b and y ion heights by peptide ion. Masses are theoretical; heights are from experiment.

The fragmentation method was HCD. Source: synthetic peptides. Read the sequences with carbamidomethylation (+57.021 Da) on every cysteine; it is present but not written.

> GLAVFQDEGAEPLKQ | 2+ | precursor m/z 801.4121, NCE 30
242.1499	100.0 <b3+>
485.3082	68.0 <y4+>
171.1128	34.0 <b2+>
1261.6060	33.0 <y11+>
275.1714	29.0 <y2+>
341.2183	22.0 <b4+>
986.4789	19.0 <y9+>
1114.5375	14.0 <y10+>
147.0764	13.0 <y1+>
742.4094	10.0 <y7+>
871.4520	8.0 <y8+>
488.2867	6.0 <b5+>
614.3508	6.0 <y5+>
1360.6743	6.0 <y12+>
631.3066	4.0 <y11++>
685.3879	4.0 <y6+>
988.4734	4.0 <b10+>
1117.5160	4.0 <b11+>
388.2554	3.0 <y3+>
557.7724	2.0 <y10++>
616.3453	2.0 <b6+>
1327.6528	2.0 <b13+>
1431.7114	2.0 <y13+>
731.3723	1.0 <b7+>
860.4149	1.0 <b8+>

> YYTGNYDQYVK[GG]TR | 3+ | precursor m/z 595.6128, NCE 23
729.8522	100.0 <y11++>
518.3045	24.0 <y3+>
617.3729	23.0 <y4+>
327.1339	19.0 <b2+>
780.4363	17.0 <y5+>
811.3839	17.0 <y12++>
679.3284	14.0 <y10++>
276.1666	7.0 <y2+>
1005.3948	7.0 <b8+>
908.4948	5.0 <y6+>
1023.5218	5.0 <y7+>
309.1901	4.0 <y4++>
390.7218	4.0 <y5++>
428.1816	4.0 <b3+>
650.8177	4.0 <y9++>
593.7962	3.0 <y8++>
599.2460	3.0 <b5+>
877.3363	3.0 <b7+>
1168.4581	3.0 <b9+>
175.1190	2.0 <y1+>
454.7511	2.0 <y6++>
512.2645	2.0 <y7++>
762.3093	2.0 <b6+>
1186.5851	2.0 <y8+>

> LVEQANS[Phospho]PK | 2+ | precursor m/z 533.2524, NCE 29
853.3452	100.0 <y7+>
213.1598	49.0 <b2+>
596.2440	49.0 <y5+>
147.1128	26.0 <y1+>
952.4136	21.0 <y8+>
244.1656	19.0 <y2+>
724.3026	13.0 <y6+>
525.2068	12.0 <y4+>
411.1639	8.0 <y3+>
470.2609	8.0 <b4+>
342.2024	7.0 <b3+>
476.7104	7.0 <y8++>
427.1762	6.0 <y7++>

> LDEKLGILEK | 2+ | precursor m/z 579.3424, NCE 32
672.4291	100.0 <y6+>
559.3450	74.0 <y5+>
522.8004	67.0 <y9++>
147.1128	64.0 <y1+>
229.1183	53.0 <b2+>
800.5240	47.0 <y7+>
929.5666	43.0 <y8+>
1044.5935	40.0 <y9+>
276.1554	39.0 <y2+>
769.4454	38.0 <b7+>
389.2395	36.0 <y3+>
465.2870	34.0 <y8++>
656.3614	28.0 <b6+>
599.3399	19.0 <b5+>
400.7657	17.0 <y7++>
358.1609	15.0 <b3+>
486.2558	15.0 <b4+>
882.5295	13.0 <b8+>
1011.5721	9.0 <b9+>
502.3235	7.0 <y4+>

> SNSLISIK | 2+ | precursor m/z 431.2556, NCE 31
460.3130	100.0 <y4+>
660.4291	100.0 <y6+>
347.2289	88.0 <y3+>
202.0822	63.0 <b2+>
147.1128	53.0 <y1+>
573.3970	31.0 <y5+>
260.1969	28.0 <y2+>
289.1143	15.0 <b3+>
774.4720	9.0 <y7+>
402.1983	1.0 <b4+>

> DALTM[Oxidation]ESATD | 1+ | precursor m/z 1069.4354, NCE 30
401.2031	100.0 <b4+>
300.1554	78.5 <b3+>
548.2385	69.9 <b5+>
677.2811	60.2 <b6+>
764.3131	47.3 <b7+>
187.0713	40.9 <b2+>
522.2042	24.7 <y5+>
669.2396	23.7 <y6+>
235.0925	21.5 <y2+>
835.3502	18.3 <b8+>
936.3979	18.3 <b9+>
770.2873	15.1 <y7+>

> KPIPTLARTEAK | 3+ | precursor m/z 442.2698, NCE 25
493.7851	100.0 <y9++>
598.8535	95.0 <y11++>
554.3297	39.0 <b10++>
986.5629	28.0 <y9+>
218.1499	25.0 <y2+>
550.3271	18.0 <y10++>
589.8482	17.0 <b11++>
147.1128	7.0 <y1+>
339.2391	7.0 <b3+>
226.1550	3.0 <b2+>
675.3784	3.0 <y6+>
788.4625	2.0 <y7+>
889.5101	2.0 <y8+>
537.3395	1.0 <b5+>

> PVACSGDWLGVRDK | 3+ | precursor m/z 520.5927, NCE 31
574.3307	100.0 <y5+>
682.3248	68.0 <y12++>
687.2767	36.0 <b7+>
687.4148	33.0 <y6+>
197.1284	21.0 <b2+>
646.8062	21.0 <y11++>
731.8590	17.0 <y13++>
147.1128	16.0 <y1+>
1132.5746	13.0 <y10+>
437.2507	11.0 <y7++>
566.7909	10.0 <y10++>
268.1656	9.0 <b3+>
873.3560	8.0 <b8+>
418.2408	7.0 <y3+>
517.3093	7.0 <y4+>
1045.5425	7.0 <y9+>
344.2110	6.0 <y6++>
287.6690	4.0 <y5++>
988.5211	4.0 <y8+>
515.2283	3.0 <b5+>

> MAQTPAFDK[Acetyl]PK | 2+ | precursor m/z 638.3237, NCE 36
844.4564	100.0 <y7+>
414.2711	34.0 <y3+>
244.1656	29.0 <y2+>
676.3665	26.0 <y5+>
331.1435	25.0 <b3+>
747.4036	21.0 <y6+>
945.5040	21.0 <y8+>
203.0849	20.0 <b2+>
422.7318	20.0 <y7++>
529.2980	16.0 <y4+>
432.1911	9.0 <b4+>
147.1128	4.0 <y1+>
1073.5626	2.0 <y9+>
1144.5997	2.0 <y10+>
473.2556	1.0 <y8++>

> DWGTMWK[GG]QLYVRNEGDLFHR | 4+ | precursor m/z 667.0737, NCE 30
823.9235	100.0 <y13++>
703.3522	82.0 <y11++>
759.8942	69.0 <y12++>
944.9925	63.0 <y14++>
1038.0321	41.0 <y15++>
175.1190	26.0 <y1+>
302.1135	26.0 <b2+>
572.3303	25.0 <y4+>
621.8206	25.0 <y10++>
692.3572	25.0 <y15+++>
459.2463	13.0 <y3+>
736.3495	11.0 <b17+++>
736.0374	10.0 <y16+++>
744.3787	8.0 <y6+>
359.1350	7.0 <b3+>
1103.5524	7.0 <y16++>
312.1779	6.0 <y2+>
687.3573	6.0 <y5+>
788.7271	6.0 <y18+++>
460.1827	5.0 <b4+>
560.2768	4.0 <b12+++>
630.3307	4.0 <y14+++>
987.4643	4.0 <y8+>
286.6688	3.0 <y4++>
591.2231	3.0 <b5+>
769.7199	3.0 <y17+++>

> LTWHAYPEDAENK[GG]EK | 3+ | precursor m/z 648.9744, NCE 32
772.3777	100.0 <b6+>
632.3362	70.0 <y4+>
609.3143	66.0 <b5+>
947.4429	61.0 <y7+>
761.3788	50.0 <y5+>
832.4159	40.0 <y6+>
518.2933	32.0 <y3+>
587.2728	28.0 <y9++>
1113.5000	24.0 <b9+>
538.2772	22.0 <b4+>
1173.5382	20.0 <y9+>
1076.4855	18.0 <y8+>
276.1554	12.0 <y2+>
147.1128	11.0 <y1+>
215.1390	10.0 <b2+>
557.2536	8.0 <b9++>
1184.5371	8.0 <b10+>
435.2189	7.0 <b7++>
998.4730	7.0 <b8+>
386.6925	6.0 <b6++>
772.8524	6.0 <y12++>
1336.6016	6.0 <y10+>
499.7402	5.0 <b8++>
1407.6387	5.0 <y11+>
416.7116	4.0 <y6++>
865.8921	4.0 <y13++>
592.7722	3.0 <b10++>
916.4159	3.0 <y14++>

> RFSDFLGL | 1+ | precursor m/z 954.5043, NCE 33
506.2358	100.0 <b4+>
823.4097	8.0 <b7+>
653.3042	6.0 <b5+>
391.2088	5.0 <b3+>
766.3882	4.0 <b6+>
304.1768	3.0 <b2+>

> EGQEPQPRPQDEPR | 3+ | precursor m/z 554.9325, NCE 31
610.3126	100.0 <y10++>
497.7569	32.0 <y8++>
272.1717	17.0 <y2+>
674.8339	11.0 <y11++>
401.2143	6.0 <y3+>
561.7861	5.0 <y9++>
315.1299	3.0 <b3+>
738.8631	3.0 <y12++>
741.3526	3.0 <y6+>
767.3738	3.0 <y13++>
444.1725	1.0 <b4+>
449.2305	1.0 <y7++>

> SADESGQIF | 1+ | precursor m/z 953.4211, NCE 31
675.2580	100.0 <b7+>
274.1034	95.0 <b3+>
403.1460	93.0 <b4+>
490.1780	72.0 <b5+>
547.1995	51.0 <b6+>
166.0863	50.0 <y1+>
279.1703	47.0 <y2+>
159.0764	31.0 <b2+>
788.3421	30.0 <b8+>